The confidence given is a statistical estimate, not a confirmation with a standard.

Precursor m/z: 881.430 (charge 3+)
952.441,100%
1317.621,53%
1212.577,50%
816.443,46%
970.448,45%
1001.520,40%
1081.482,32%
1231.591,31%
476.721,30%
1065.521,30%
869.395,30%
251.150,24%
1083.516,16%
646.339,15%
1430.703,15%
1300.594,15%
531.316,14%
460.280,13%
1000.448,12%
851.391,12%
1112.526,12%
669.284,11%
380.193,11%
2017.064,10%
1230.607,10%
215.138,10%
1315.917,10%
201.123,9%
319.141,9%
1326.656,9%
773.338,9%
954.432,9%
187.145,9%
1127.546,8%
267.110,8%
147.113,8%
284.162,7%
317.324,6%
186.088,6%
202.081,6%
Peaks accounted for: b9-H2O+ at 952.441, y13+ at 1317.621, b11+ at 1212.577, y8+ at 816.443, b9+ at 970.448, y10+ at 1001.520, b9-H2O++ at 476.721, b10-H2O+ at 1065.521, b8+ at 869.395, b2+ at 251.150, b10+ at 1083.516, y6+ at 646.339, y14+ at 1430.703, y13-NH3+ at 1300.594, y5+ at 531.316, y4+ at 460.280, b8-H2O+ at 851.391, b6+ at 669.284, b3+ at 380.193, y12+ at 1230.607, int. LT at 215.138, int. SL at 201.123, int. LT-CO at 187.145, int. HE at 267.110, y1+ at 147.113, int. GQ at 186.088
Top hit: IHESSDSLTIEISDNGQGLDAEALK (confidence 99%)
Theoretical neutral mass: 2641.2719 Da; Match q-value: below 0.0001; Measured neutral mass: 2641.268 Da; Residues the ladder does not order: I1-H2, S4-D6, S7-L8, D14-N15, G16-Q17, G18-L19, E22-L24

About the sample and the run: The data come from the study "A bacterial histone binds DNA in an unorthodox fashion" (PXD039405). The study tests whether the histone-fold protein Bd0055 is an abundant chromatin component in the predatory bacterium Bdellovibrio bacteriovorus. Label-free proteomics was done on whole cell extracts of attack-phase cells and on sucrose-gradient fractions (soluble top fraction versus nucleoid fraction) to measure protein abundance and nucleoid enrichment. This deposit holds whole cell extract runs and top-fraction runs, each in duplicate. Recorded for this sample: organism: Bdellovibrio bacteriovorus; material: cells; extract: whole cell extract; method: Q Exactive, HCD, 120 min gradient. The protease here was trypsin. The technique used to fragment the peptides was HCD.